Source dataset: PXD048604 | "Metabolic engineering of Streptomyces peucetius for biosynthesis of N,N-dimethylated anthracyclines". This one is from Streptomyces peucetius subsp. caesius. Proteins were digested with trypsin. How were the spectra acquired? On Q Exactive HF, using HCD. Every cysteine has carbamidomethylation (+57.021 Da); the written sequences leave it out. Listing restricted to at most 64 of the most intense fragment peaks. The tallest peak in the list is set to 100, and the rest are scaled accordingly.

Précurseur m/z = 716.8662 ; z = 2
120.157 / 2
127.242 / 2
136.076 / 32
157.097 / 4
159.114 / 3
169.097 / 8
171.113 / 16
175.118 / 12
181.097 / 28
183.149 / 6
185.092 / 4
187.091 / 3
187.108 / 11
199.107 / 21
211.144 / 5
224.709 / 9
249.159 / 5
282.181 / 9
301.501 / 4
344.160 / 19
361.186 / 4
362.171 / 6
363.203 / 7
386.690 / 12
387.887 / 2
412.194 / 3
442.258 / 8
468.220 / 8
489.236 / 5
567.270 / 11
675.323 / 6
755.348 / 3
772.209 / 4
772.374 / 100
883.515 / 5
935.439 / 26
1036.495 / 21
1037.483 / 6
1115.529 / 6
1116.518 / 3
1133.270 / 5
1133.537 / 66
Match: VSLPTYPWQGER
Confidence: 99%
Mods: none
Monoisotopic mass: 1431.7147 Da
Explained intensity: 86%
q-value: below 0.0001
Order not shown by the fragments: V1-S2, G10-E11
Assigned peaks:
120.157 / 2 = ?
127.242 / 2 = ?
136.076 / 32 = Imm-Y
157.097 / 4 = ?
159.114 / 3 = a2
169.097 / 8 = b2-H2O
171.113 / 16 = int PT-CO
175.118 / 12 = y1
181.097 / 28 = int PT-H2O
183.149 / 6 = int LP-CO
185.092 / 4 = ?
187.091 / 3 = ?
187.108 / 11 = b2
199.107 / 21 = int PT
211.144 / 5 = int LP
224.709 / 9 = ?
249.159 / 5 = ?
282.181 / 9 = b3-H2O
301.501 / 4 = ?
344.160 / 19 = y3-NH3
361.186 / 4 = y3
362.171 / 6 = int PTY
363.203 / 7 = ?
386.690 / 12 = y6 2+
387.887 / 2 = ?
412.194 / 3 = ?
442.258 / 8 = ?
468.220 / 8 = y7 2+
489.236 / 5 = y4
567.270 / 11 = y9 2+
675.323 / 6 = y5
755.348 / 3 = y6-NH3
772.209 / 4 = ?
772.374 / 100 = y6
883.515 / 5 = ?
935.439 / 26 = y7
1036.495 / 21 = y8
1037.483 / 6 = ?
1115.529 / 6 = y9-H2O
1116.518 / 3 = y9-NH3
1133.270 / 5 = ?
1133.537 / 66 = y9